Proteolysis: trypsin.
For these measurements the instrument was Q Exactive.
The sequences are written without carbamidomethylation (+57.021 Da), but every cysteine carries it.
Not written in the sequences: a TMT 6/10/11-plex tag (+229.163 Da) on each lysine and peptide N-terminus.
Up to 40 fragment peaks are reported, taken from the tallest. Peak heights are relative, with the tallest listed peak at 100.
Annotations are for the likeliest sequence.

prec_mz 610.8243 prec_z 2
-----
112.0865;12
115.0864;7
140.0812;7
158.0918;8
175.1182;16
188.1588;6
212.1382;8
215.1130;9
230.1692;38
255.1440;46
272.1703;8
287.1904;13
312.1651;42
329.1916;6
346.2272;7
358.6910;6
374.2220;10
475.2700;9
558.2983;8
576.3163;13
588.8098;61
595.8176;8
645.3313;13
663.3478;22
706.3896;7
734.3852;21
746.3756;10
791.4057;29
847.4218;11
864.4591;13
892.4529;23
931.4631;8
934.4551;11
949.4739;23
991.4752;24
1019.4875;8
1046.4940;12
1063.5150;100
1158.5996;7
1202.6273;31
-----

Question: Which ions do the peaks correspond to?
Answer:
175.1182 y1 +R
272.1703 y2 +P
329.1916 y3 +G
558.2983 y6 +AGT
645.3313 y7 +S
746.3756 y8 +T
847.4218 y9 +T
934.4551 y10 +S
287.1904 b1 +G
374.2220 b2 +S
475.2700 b3 +T
576.3163 b4 +T
663.3478 b5 +S
734.3852 b6 +A
791.4057 b7 +G
892.4529 b8 +T
949.4739 b9 +G
158.0918 y1-NH3
255.1440 y2-NH3
312.1651 y3-NH3
931.4631 b9-H2O
346.2272 a2
706.3896 a6
864.4591 a8
112.0865 immonium R-NH3
230.1692 tag ion

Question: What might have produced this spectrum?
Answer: GSTTSAGTGPR
Conf.: firm

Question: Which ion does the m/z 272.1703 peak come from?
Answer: mz=272.1703; ion=y2; description=the last 2 residues (PR), charge 1+

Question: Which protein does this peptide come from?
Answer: Uncharacterized protein (NEMVEDRAFT_v1g198667, A7RL30), residues 3537 to 3547.